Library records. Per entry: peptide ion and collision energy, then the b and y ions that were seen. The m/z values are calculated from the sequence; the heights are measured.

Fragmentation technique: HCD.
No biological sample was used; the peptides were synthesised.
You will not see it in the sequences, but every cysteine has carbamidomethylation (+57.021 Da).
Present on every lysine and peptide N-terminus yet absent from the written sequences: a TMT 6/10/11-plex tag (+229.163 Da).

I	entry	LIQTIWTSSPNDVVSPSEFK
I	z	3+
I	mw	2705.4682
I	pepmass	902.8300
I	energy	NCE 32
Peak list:
343.254=0.05 <b1>
376.276=0.22 <y1>
418.739=0.21 <y5++>
456.338=0.09 <b2>
462.255=0.09 <y6++>
523.344=0.27 <y2>
584.397=0.10 <b3>
652.387=0.12 <y3>
685.445=0.26 <b4>
724.385=0.05 <y11++>
739.419=0.17 <y4>
798.529=0.77 <b5>
836.472=0.91 <y5>
923.504=1.00 <y6>
984.608=0.33 <b6>
1022.572=0.56 <y7>
1085.656=0.27 <b7>
1121.640=0.06 <y8>
1172.688=0.14 <b8>
1236.667=0.04 <y9>
1259.720=0.31 <b9>
1350.710=0.04 <y10>
1447.763=0.13 <y11>
1585.842=0.04 <b12>
1684.911=0.01 <b13>
1783.979=0.01 <b14>
$$$$

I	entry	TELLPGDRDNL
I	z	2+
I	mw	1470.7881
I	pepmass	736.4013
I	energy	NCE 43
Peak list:
132.102=0.02 <y1>
246.145=0.01 <y2>
331.218=0.25 <b1>
460.260=1.00 <b2>
517.273=0.30 <y4>
556.319=0.04 <b8++>
573.345=0.79 <b3>
613.833=0.07 <b9++>
632.300=0.02 <y5>
670.854=0.02 <b10++>
686.429=0.39 <b4>
689.321=0.02 <y6>
786.374=0.21 <y7>
840.503=0.01 <b6>
899.458=0.07 <y8>
955.530=0.04 <b7>
1012.542=0.07 <y9>
1141.585=0.04 <y10>
$$$$

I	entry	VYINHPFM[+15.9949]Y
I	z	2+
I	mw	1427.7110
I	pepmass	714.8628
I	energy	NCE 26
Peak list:
182.081=0.01 <y1>
329.117=0.16 <y2>
329.239=0.05 <b1>
428.748=0.19 <b5++>
476.185=0.05 <y3>
477.274=0.06 <b6++>
492.302=0.05 <b2>
550.808=0.29 <b7++>
573.238=0.58 <y4>
605.386=0.10 <b3>
624.326=0.31 <b8++>
710.297=0.04 <y5>
719.429=0.45 <b4>
824.340=0.02 <y6>
856.488=1.00 <b5>
$$$$

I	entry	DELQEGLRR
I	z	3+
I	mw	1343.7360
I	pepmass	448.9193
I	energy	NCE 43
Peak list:
166.114=0.02 <y2++>
175.119=0.95 <y1>
222.656=0.03 <y3++>
251.166=0.61 <y4++>
315.688=0.05 <y5++>
331.220=0.02 <y2>
345.197=0.57 <b1>
379.717=0.04 <y6++>
436.259=0.12 <y7++>
474.240=1.00 <b2>
500.780=0.13 <y8++>
585.819=0.02 <b8++>
587.324=0.23 <b3>
630.368=0.03 <y5>
715.382=0.08 <b4>
758.427=0.01 <y6>
901.446=0.02 <b6>
$$$$

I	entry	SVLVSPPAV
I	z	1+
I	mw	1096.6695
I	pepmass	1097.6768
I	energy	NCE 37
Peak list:
189.123=0.01 <y2>
286.176=0.20 <y3>
317.202=0.31 <b1>
383.229=0.39 <y4>
416.271=0.71 <b2>
470.261=0.01 <y5>
529.355=1.00 <b3>
628.423=0.43 <b4>
715.455=0.20 <b5>
$$$$